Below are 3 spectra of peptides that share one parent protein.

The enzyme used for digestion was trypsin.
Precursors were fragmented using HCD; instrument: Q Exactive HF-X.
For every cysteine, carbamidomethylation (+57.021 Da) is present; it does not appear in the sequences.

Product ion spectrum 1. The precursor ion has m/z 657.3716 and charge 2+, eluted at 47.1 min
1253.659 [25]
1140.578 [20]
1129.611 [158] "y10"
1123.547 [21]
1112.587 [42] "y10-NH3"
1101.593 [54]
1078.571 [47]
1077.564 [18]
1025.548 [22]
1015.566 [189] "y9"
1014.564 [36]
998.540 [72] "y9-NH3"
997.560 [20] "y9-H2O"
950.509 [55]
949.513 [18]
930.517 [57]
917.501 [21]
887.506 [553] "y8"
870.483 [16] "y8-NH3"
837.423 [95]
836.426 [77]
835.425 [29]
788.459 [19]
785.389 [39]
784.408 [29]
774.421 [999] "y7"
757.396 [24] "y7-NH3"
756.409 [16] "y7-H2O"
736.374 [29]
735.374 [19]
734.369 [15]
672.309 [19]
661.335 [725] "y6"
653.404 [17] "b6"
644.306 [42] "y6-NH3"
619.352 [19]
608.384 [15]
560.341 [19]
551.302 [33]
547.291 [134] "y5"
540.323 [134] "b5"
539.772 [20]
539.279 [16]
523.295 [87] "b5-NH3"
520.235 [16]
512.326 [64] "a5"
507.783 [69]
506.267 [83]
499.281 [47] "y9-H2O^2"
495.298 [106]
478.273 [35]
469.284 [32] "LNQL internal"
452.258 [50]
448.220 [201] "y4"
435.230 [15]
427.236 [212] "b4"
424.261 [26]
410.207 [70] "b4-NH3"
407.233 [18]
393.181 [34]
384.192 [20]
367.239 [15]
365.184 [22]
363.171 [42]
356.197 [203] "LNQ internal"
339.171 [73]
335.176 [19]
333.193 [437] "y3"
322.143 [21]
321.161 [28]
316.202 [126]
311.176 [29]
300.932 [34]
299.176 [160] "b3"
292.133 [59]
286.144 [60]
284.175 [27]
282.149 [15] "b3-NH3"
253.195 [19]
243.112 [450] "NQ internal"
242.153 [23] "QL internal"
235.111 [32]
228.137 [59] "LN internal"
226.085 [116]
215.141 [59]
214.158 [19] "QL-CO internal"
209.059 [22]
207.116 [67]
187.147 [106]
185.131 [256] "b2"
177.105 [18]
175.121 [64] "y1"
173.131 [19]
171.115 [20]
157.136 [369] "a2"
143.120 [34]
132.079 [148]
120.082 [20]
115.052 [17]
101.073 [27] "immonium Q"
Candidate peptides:
#1 ALNQLINVDGTR | confident
Probably mixed in: SFGAITTLCAGGR (2+, m/z 655.84): b2 235.111; b3 292.133; b4 363.171; y5 520.235; y7 734.369; y8 835.425

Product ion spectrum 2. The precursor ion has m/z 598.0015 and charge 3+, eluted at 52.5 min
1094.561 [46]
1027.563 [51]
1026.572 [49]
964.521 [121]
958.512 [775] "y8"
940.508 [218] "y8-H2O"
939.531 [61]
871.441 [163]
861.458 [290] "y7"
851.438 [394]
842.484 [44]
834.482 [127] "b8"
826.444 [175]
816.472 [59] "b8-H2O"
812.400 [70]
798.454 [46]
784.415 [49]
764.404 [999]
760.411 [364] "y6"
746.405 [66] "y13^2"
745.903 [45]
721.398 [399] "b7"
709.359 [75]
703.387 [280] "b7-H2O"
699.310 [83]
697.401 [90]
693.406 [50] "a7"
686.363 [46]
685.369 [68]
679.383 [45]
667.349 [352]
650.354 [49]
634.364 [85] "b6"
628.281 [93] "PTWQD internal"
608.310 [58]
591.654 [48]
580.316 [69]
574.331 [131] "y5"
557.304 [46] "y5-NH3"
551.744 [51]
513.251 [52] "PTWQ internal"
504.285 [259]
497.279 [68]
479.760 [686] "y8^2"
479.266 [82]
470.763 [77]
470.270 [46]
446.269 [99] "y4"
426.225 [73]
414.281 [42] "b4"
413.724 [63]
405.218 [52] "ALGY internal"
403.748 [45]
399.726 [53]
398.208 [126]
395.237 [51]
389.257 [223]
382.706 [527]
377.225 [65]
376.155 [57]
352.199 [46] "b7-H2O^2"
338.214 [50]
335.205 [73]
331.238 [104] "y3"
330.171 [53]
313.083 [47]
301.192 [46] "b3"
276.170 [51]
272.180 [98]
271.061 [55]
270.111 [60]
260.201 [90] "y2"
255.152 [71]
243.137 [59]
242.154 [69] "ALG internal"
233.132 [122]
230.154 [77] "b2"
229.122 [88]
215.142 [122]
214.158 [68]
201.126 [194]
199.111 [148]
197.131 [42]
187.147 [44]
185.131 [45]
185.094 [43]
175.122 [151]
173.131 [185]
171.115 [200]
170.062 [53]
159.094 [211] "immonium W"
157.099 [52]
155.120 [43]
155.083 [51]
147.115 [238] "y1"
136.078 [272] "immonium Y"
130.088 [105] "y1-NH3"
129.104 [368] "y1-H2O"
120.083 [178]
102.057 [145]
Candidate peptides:
#1 TKALGYSIPTWQDALK | confident

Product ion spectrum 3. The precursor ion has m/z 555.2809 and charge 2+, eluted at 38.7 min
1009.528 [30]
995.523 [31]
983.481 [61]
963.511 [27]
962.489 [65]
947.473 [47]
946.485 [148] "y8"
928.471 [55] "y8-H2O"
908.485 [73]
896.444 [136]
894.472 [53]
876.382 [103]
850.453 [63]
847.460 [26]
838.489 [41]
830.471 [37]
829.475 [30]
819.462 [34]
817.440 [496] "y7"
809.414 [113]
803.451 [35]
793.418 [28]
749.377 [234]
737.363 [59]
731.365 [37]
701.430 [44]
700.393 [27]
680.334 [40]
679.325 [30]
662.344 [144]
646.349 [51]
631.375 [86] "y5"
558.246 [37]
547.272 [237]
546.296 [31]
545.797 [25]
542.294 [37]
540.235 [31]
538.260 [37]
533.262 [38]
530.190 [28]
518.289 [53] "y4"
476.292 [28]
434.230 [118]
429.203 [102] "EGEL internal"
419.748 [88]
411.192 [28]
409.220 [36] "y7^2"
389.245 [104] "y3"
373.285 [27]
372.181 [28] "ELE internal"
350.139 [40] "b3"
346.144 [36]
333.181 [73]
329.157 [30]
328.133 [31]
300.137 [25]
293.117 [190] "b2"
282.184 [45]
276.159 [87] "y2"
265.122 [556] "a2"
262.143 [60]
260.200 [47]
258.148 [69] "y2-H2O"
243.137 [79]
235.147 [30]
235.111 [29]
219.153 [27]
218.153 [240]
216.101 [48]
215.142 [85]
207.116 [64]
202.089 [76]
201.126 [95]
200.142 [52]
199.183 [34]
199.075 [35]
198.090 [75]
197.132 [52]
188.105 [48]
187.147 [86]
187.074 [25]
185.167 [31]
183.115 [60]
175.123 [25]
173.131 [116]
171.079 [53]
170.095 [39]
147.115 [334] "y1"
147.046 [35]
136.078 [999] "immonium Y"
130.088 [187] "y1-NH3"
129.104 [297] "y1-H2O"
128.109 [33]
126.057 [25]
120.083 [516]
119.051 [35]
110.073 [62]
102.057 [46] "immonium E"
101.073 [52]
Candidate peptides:
#1 YEGELEIEK | confident
Probably mixed in: QSFSDLTDAK (2+, m/z 556.28): b2 216.101; y2 218.153; y3 333.181; y4 434.230; y6 662.344; y7 749.377; y8 896.444; y9 983.481

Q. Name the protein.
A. dTDP-4-dehydrorhamnose reductase (rfbD, A0A2R7ZYF1, Carnobacterium divergens).

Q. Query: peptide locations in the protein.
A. ALNQLINVDGTR (73-84), YEGELEIEK (131-139), TKALGYSIPTWQDALK (257-272).

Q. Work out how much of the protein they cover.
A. The protein has 280 residues and they cover 37 of them (13%).